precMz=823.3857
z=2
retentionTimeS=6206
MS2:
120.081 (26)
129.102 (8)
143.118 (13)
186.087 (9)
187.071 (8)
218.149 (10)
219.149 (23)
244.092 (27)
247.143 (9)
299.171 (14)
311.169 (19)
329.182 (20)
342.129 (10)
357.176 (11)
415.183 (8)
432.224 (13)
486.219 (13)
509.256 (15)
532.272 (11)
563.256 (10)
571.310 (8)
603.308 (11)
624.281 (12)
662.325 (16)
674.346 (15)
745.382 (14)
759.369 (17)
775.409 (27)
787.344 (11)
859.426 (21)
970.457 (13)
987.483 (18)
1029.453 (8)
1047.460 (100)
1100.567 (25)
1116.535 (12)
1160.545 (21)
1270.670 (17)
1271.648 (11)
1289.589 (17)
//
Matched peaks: y5 509.256, y6 624.281, y7 787.344, y9 1047.460, y10 1160.545, y11 1289.589, b2 187.071, b3 244.092, b4 357.176, b5 486.219, b8 859.426, y1-H2O 129.102, y9-H2O 1029.453, a4 329.182, int. DGIE 415.183
Top hit: ADGIELPYYDTSSSK, confident, 99%
Modifications: none
Formula: C72H108N16O28
Calculated monoisotopic mass: 1644.7519 Da
Precursor error: +3.0 ppm
Intensity explained: 45%
Species: Saccharomyces cerevisiae
Residues whose order the peaks leave open: A1-D2, P7-Y8, T11-K15

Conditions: Sampled organism(s): Saccharomyces cerevisiae. Digestion protease: trypsin. Analysis was carried out on Q Exactive.